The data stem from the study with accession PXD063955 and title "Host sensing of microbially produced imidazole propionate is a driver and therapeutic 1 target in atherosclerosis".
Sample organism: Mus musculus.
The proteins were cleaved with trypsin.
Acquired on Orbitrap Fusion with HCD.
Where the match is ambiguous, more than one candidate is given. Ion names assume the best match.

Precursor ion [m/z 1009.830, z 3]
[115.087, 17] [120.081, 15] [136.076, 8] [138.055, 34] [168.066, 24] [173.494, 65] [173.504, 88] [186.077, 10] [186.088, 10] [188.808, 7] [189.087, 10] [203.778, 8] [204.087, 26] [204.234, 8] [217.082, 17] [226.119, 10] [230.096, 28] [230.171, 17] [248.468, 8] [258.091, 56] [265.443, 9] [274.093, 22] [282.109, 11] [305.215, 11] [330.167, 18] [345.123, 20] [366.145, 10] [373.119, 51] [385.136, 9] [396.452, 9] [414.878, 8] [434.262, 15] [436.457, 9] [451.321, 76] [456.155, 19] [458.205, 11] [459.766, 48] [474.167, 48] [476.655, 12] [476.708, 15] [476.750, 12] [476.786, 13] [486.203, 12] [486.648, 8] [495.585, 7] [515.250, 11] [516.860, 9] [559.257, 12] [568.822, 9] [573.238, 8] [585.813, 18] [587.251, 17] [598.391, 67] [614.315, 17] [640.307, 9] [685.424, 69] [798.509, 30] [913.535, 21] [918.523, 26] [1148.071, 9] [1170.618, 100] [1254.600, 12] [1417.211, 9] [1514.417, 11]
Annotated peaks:
- y1, 451.32
- y2, 598.39
- y3, 685.42
- y4, 798.51
- y5, 913.54
- y7, 1170.62
- y7^2, 585.81
- b2, 217.08
- b3, 330.17
- b5, 515.25
- b6, 614.32
- b13-17, 1254.60
- a2, 189.09
- internal PC[Carbamidomethyl]S, 345.12
- internal PC[Carbamidomethyl]D, 373.12
- internal SLPC[Carbamidomethyl], 458.21
- internal PC[Carbamidomethyl]SE, 474.17
- internal LPC[Carbamidomethyl]D, 486.20
- internal PC[Carbamidomethyl]DLS, 573.24
- internal PC[Carbamidomethyl]SEL, 587.25
- immonium F, 120.08
- cleaved tag, 305.22
First choice: SEIANVQSGANSLPC[Carbamidomethyl]SELPC[Carbamidomethyl]DLSFK[TMTpro]
Confidence in the match: 0.90
Other possibilities: nothing close
Monoisotopic mass: 3026.4650 Da
Taxon: Mus musculus
Precursor neutral mass: 3026.468 Da